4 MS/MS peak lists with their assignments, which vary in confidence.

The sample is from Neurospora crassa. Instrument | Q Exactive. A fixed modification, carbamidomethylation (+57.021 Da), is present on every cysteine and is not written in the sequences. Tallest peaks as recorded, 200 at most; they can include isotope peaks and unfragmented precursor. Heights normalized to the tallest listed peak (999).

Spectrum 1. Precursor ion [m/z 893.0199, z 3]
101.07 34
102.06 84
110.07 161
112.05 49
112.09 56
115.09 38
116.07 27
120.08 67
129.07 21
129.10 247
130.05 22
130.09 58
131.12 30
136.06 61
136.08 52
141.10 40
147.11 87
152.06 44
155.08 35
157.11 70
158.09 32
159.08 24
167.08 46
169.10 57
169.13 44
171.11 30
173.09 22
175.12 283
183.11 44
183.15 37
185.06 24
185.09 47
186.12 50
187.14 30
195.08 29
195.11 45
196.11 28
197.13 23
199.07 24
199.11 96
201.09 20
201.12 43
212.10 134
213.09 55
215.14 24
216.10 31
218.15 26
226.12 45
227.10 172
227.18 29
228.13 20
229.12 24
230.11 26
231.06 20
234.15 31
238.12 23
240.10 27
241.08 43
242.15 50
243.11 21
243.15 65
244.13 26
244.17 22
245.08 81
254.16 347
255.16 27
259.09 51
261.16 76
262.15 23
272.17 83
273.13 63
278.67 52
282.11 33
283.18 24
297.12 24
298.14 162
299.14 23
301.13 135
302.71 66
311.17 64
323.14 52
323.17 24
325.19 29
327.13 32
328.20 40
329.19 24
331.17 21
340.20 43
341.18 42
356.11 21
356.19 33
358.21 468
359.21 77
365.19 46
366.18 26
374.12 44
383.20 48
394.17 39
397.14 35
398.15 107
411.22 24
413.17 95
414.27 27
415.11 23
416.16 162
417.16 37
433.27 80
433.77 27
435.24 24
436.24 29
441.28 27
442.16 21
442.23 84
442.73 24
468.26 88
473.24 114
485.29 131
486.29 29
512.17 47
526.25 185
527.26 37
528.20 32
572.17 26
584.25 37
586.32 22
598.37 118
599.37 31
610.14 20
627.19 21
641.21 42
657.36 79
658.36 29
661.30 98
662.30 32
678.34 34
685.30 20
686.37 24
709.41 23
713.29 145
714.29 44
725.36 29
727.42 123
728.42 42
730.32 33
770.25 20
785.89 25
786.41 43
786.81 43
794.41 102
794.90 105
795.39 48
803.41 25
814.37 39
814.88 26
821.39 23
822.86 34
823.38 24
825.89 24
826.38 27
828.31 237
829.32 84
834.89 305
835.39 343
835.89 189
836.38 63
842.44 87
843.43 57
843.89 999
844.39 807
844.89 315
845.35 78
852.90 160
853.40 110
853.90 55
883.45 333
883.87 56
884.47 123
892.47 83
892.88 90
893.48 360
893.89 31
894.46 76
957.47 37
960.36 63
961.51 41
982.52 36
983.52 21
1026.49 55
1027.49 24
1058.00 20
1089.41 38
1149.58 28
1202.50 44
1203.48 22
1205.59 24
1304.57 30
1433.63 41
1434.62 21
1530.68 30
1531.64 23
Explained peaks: y1 +K = 147.11 | y2 +N = 261.16 | y3 +P = 358.21 | y4 +D = 473.24 | y5 +I = 586.32 | y6 +A = 657.36 | y8 +PE = 883.45 | y8²⁺ = 442.23 | y9 +V = 982.52 | b2 +HY = 301.13 | b3 +D = 416.16 | b5 +PA = 584.25 | b6 +E = 713.29 | b7 +D = 828.31 | y1-H2O = 129.10 | y1-NH3 = 130.09 | y2-NH3 = 244.13 | y3-H2O = 340.20 | y3-NH3 = 341.18 | b3-H2O = 398.15 | a2 = 273.13 | a6 = 685.30 | PAE internal = 298.14 | DPN internal = 327.13 | DEE-H2O internal = 356.11 | DEE internal = 374.12 | PEAI internal = 411.22 | DPAE internal = 413.17 | PEAID internal = 526.25 | PS[+79.9663]DDD internal = 610.14 | immonium E = 102.06 | immonium H = 110.07 | immonium Y = 136.08 | PAE internal+i = 299.14 | y3+i = 359.21 | b3+i = 417.16 | y8²⁺+i = 442.73 | PEAID internal+i = 527.26 | y6+i = 658.36 | b6+i = 714.29 | b7+i = 829.32 | y8+i = 884.47 | y9+i = 983.52
First choice: HYDPAEDPS[+79.9663]DDDEEVPEAIDPNK (99%)

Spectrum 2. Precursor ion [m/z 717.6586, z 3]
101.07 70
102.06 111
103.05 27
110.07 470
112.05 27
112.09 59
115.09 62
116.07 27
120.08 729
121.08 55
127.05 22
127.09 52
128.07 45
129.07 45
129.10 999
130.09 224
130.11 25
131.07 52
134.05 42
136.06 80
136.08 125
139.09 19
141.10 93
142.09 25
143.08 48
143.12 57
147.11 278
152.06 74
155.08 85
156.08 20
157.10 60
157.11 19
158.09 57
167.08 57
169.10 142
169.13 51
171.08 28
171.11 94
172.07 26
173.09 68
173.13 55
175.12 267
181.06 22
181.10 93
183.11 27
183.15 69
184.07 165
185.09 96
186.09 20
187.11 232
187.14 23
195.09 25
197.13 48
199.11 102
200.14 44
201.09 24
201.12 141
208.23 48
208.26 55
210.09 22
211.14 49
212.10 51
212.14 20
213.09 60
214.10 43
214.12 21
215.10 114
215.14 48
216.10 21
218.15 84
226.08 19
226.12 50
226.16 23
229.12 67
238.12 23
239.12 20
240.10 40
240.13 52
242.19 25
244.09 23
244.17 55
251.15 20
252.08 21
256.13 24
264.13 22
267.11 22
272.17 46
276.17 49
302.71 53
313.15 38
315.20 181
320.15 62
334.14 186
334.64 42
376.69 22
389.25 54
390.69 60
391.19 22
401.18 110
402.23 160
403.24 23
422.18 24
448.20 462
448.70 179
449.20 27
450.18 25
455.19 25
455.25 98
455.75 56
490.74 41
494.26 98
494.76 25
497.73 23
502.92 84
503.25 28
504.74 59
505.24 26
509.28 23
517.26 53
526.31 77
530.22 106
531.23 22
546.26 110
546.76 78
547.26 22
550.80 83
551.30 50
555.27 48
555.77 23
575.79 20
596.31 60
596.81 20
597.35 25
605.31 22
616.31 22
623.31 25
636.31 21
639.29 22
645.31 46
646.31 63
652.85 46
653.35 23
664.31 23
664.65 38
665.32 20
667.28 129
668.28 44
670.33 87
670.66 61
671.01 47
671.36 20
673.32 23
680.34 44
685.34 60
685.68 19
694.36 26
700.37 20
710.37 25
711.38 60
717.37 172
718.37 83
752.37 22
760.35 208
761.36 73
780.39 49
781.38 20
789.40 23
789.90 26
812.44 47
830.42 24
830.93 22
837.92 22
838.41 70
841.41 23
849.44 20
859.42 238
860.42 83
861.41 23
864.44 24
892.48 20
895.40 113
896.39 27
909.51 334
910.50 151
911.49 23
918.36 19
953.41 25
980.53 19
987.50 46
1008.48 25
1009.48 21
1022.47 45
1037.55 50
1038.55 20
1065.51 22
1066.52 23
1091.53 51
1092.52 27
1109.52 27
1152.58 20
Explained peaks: y1 +K = 147.11 | y2 +A = 218.15 | y3 +P = 315.20 | y4 +S = 402.23 | y5 +D = 517.26 | y6 +E = 646.31 | y7 +N = 760.35 | y8 +V = 859.42 | y9 +K = 987.50 | y9²⁺ = 494.26 | y10²⁺ +I = 550.80 | y1-H2O = 129.10 | y1-NH3 = 130.09 | y2-H2O = 200.14 | y2-NH3 = 201.12 | y8-H2O = 841.41 | b2-H3PO4 = 171.08 | b9-H3PO4 = 953.41 | SPA-H2O internal = 238.12 | SPA internal = 256.13 | immonium E = 102.06 | immonium H = 110.07 | y1-H2O+i = 130.11 | y4+i = 403.24 | y9²⁺+i = 494.76 | y10²⁺+i = 551.30 | y7+i = 761.36 | y8+i = 860.42 | y8+2i = 861.41
First choice: TS[+79.9663]GEHSKEDIKVNEDSPAK (50%); alternatively T[+79.9663]SGEHSKEDIKVNEDSPAK (30%); alternatively TSGEHS[+79.9663]KEDIKVNEDSPAK (20%)
Too few site-determining ions to place the modification firmly.

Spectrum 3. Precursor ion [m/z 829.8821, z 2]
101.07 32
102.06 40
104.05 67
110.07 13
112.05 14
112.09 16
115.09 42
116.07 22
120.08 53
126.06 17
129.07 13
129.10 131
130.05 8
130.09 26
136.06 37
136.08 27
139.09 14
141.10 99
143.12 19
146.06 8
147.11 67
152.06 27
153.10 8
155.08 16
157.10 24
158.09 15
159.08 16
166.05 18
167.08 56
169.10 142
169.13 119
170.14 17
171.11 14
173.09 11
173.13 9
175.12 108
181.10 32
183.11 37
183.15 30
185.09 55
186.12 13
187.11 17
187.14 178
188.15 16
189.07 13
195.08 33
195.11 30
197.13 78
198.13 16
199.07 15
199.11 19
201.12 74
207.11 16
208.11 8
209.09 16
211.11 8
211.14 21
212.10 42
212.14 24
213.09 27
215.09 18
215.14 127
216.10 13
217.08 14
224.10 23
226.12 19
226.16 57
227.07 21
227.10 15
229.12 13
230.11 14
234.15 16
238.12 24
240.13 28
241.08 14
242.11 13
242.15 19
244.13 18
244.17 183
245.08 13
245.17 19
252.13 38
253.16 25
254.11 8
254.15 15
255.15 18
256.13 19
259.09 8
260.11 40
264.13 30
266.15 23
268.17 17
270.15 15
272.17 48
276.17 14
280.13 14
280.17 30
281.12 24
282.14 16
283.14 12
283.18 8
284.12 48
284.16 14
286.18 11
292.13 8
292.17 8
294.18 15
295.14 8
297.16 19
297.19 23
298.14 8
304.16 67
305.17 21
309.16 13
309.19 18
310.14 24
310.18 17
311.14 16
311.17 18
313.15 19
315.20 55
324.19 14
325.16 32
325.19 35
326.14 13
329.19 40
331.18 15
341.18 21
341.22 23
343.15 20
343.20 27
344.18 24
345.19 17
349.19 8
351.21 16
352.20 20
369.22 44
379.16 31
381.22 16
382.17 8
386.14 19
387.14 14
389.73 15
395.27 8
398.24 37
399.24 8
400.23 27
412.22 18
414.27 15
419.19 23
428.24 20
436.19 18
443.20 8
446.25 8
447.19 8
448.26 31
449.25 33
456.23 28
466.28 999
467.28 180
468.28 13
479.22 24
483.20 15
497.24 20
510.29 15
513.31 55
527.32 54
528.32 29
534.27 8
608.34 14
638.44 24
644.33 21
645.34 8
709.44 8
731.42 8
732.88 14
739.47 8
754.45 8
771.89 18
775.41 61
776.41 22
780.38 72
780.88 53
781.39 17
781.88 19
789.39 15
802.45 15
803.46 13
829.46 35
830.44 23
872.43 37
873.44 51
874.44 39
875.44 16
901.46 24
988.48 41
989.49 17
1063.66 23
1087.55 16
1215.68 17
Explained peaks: y1 +R = 175.12 | y2 +P = 272.17 | y3 +P = 369.22 | y4 +P = 466.28 | y7 +PPD = 775.41 | b2 +TL = 215.14 | b3 +A = 286.18 | b4 +G = 343.20 | y1-NH3 = 158.09 | y2-NH3 = 255.15 | y3-H2O = 351.21 | y3-NH3 = 352.20 | y4-H2O = 448.26 | y4-NH3 = 449.25 | y9-H3PO4 = 901.46 | y10-H3PO4 = 988.48 | y11-H3PO4 = 1087.55 | b2-H2O = 197.13 | b3-H2O = 268.17 | b4-H2O = 325.19 | b5-H2O = 456.23 | a2 = 187.14 | a4 = 315.20 | VSG-H2O internal = 226.12 | LAG internal = 242.15 | VSG internal = 244.13 | AGM internal = 260.11 | PPP internal = 292.17 | PPD internal = 310.14 | immonium M = 104.05 | immonium R-NH3 = 112.09 | a2+i = 188.15 | b2-H2O+i = 198.13 | y4+i = 467.28 | y4+2i = 468.28 | y7+i = 776.41 | y10-H3PO4+i = 989.49
First choice: TLAGMVSGS[+79.9663]PPDPPPR (70%); alternatively TLAGMVS[+79.9663]GSPPDPPPR (30%)
Too few site-determining ions to place the modification firmly.

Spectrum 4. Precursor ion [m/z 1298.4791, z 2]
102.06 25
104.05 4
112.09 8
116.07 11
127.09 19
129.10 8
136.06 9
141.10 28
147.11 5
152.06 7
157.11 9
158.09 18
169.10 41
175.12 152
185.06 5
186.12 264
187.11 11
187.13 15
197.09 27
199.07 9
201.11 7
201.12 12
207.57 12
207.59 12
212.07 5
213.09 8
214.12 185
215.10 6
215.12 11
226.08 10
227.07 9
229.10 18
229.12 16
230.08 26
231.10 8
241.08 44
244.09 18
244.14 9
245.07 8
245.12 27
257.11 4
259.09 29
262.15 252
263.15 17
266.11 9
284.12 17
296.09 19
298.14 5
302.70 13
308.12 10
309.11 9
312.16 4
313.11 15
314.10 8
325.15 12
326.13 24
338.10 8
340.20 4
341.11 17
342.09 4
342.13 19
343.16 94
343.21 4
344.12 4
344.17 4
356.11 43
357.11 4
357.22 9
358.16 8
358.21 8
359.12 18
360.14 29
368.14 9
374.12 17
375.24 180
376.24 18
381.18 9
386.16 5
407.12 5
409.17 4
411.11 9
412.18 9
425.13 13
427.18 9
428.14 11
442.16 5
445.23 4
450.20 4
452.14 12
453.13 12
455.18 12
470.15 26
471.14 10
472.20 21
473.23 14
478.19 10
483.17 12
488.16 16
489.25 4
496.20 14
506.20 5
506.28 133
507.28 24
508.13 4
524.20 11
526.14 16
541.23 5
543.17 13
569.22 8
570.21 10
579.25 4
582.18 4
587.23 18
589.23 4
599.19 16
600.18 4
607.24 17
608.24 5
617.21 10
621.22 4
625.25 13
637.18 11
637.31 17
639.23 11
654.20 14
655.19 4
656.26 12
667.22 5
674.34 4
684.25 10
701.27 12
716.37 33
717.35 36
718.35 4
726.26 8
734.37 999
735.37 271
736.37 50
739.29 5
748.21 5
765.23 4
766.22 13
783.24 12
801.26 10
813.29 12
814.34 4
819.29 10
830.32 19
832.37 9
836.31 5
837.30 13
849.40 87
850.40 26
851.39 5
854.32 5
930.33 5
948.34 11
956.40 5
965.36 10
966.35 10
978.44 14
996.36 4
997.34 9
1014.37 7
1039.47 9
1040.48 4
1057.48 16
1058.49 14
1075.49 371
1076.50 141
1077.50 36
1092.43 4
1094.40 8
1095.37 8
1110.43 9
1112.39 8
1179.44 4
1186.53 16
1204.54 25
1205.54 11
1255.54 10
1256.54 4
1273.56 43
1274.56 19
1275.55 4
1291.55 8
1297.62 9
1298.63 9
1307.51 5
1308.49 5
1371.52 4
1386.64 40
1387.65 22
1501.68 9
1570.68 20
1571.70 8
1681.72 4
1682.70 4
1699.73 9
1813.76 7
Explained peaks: y1 +R = 175.12 | y2 +S = 262.15 | y3 +L = 375.24 | y4 +M = 506.28 | y5 +M = 637.31 | y6 +P = 734.37 | y7 +D = 849.40 | y8 +E = 978.44 | y9 +P = 1075.49 | y10 +E = 1204.54 | y15²⁺ = 948.34 | b2 +NV = 214.12 | b3 +E = 343.16 | b4 +E = 472.20 | b5 +D = 587.23 | b6 +N = 701.27 | b7 +E = 830.32 | y1-H2O = 157.11 | y1-NH3 = 158.09 | y2-H2O = 244.14 | y2-NH3 = 245.12 | y3-H2O = 357.22 | y3-NH3 = 358.21 | y4-NH3 = 489.25 | y6-H2O = 716.37 | y6-NH3 = 717.35 | y7-NH3 = 832.37 | y9-H2O = 1057.48 | y10-H2O = 1186.53 | y11-H3PO4 = 1273.56 | y12-H3PO4 = 1386.64 | y13-H3PO4 = 1501.68 | y16-H2O²⁺ = 996.36 | b2-NH3 = 197.09 | b3-H2O = 325.15 | b3-NH3 = 326.13 | b4-NH3 = 455.18 | b5-H2O = 569.22 | b6-NH3 = 684.25 | b7-NH3 = 813.29 | b9-H3PO4 = 1014.37 | a2 = 186.12 | PM-CO internal = 201.11 | LS internal = 201.12 | DP internal = 213.09 | NE-H2O internal = 226.08 | ED-H2O internal = 227.07 | PM internal = 229.10 | DN internal = 230.08 | EE-CO internal = 231.10 | EE-H2O internal = 241.08 | NE internal = 244.09 | ED internal = 245.07 | EE internal = 259.09 | EDN-H2O internal = 341.11 | PED internal = 342.13 | DPM internal = 344.12 | EED-H2O internal = 356.11 | VEE internal = 358.16 | EDN internal = 359.12 | PMM internal = 360.14 | EED internal = 374.12 | PMML internal = 473.23 | EEDN internal = 488.16 | immonium E = 102.06 | immonium M = 104.05 | immonium R-NH3 = 112.09 | a2+i = 187.13 | b2+i = 215.12 | y2+i = 263.15 | b3+i = 344.17 | EED-H2O internal+i = 357.11 | y3+i = 376.24 | y4+i = 507.28 | y6-NH3+i = 718.35 | y6+i = 735.37 | y6+2i = 736.37 | y7+i = 850.40 | y7+2i = 851.39 | y9-H2O+i = 1058.49 | y9+i = 1076.50 | y9+2i = 1077.50 | y10+i = 1205.54 | y11-H3PO4+i = 1274.56 | y11-H3PO4+2i = 1275.55 | y12-H3PO4+i = 1387.65
First choice: NVEEDNES[+79.9663]DLS[+79.9663]EPEDPMMLSR (99%)